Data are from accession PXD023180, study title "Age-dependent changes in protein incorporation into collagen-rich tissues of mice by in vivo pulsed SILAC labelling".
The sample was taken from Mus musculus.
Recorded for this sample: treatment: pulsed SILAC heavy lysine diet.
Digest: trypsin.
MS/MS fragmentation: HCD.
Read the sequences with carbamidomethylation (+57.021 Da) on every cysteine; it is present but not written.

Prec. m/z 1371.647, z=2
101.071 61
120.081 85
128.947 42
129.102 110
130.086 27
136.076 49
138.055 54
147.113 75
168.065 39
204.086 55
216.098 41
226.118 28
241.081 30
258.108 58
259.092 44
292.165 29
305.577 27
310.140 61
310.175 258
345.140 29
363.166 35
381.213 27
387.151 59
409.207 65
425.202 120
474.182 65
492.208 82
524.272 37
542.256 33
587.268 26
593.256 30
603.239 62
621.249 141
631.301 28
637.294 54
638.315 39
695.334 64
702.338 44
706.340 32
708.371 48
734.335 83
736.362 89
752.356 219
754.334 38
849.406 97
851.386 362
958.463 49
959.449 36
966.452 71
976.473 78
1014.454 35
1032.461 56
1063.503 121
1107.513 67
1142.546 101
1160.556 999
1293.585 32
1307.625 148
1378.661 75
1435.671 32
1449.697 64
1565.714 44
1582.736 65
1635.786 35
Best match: FSQEEIKNMWAAFPPDVGGNVDYK (high, 99%)
Formula: C125H180N30O38S
Calculated mass: 2741.2796 Da
Neutral mass: 2741.279 Da
Order not shown by the fragments: F1-Q3, K7-N8, D16-V17
Fragment matches:
mz,ion
101.071,Q immonium
120.081,F immonium
129.102,y(1)-H2O
130.086,y(1)-NH3
136.076,Y immonium
147.113,y(1)
216.098,SQ internal
241.081,EE-H2O internal
258.108,QE internal
259.092,EE internal
292.165,y(2)-H2O
310.140,PPD internal
310.175,y(2)
345.140,SQE internal
363.166,b(3)
387.151,QEE internal
409.207,PPDV internal
425.202,y(3)
474.182,SQEE internal
492.208,b(4)
524.272,y(4)
593.256,a(5)
603.239,b(5)-H2O
621.249,b(5)
638.315,y(5)
695.334,y(6)
706.340,a(6)
734.335,b(6)
752.356,y(7)
958.463,b(8)-H2O
959.449,b(8)-NH3
966.452,y(9)
976.473,b(8)
1063.503,y(10)
1107.513,b(9)
1142.546,y(11)-H2O
1160.556,y(11)
1293.585,b(10)
1307.625,y(12)
1378.661,y(13)
1435.671,b(12)
1449.697,y(14)
1565.714,b(13)-NH3
1582.736,b(13)
1635.786,y(15)